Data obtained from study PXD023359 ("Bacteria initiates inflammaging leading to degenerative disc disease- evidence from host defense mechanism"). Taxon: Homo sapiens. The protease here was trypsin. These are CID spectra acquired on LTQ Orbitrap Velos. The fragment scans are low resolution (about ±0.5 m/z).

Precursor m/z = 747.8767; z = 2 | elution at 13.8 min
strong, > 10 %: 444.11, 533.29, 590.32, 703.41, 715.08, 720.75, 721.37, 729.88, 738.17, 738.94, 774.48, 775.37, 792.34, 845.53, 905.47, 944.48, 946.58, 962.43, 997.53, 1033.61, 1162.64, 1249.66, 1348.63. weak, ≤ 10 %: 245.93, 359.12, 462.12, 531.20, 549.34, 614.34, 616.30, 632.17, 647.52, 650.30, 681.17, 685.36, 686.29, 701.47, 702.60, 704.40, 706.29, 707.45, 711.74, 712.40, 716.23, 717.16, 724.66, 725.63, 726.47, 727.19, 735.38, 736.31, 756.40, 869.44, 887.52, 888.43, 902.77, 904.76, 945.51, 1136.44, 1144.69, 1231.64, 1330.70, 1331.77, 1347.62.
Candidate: [Carbamidomethyl]-STSESTAALGC[Propionamide]LVK
Assignment confidence: moderate
Measured neutral mass: 1493.739 Da
What each peak is: 533.29 -> y_4, 590.32 -> y_5, 703.41 -> y_6, 774.48 -> y_7, 845.53 -> y_8, 946.58 -> y_9, 1033.61 -> y_10, 1162.64 -> y_11, 1249.66 -> y_12, 462.12 -> b_4, 549.34 -> b_5, 650.30 -> b_6, 721.37 -> b_7, 792.34 -> b_8, 905.47 -> b_9, 962.43 -> b_10, 1136.44 -> b_11, 1348.63 -> b_13, 685.36 -> y_6-H2O, 1144.69 -> y_11-H2O, 444.11 -> b_4-H2O, 531.20 -> b_5-H2O, 632.17 -> b_6-H2O, 887.52 -> b_9-H2O, 888.43 -> b_9-NH3, 944.48 -> b_10-H2O, 1330.70 -> b_13-H2O, 738.94 -> p-H2O++, 704.40 -> y_6 iso1, 775.37 -> y_7 iso1, 945.51 -> b_10-H2O iso1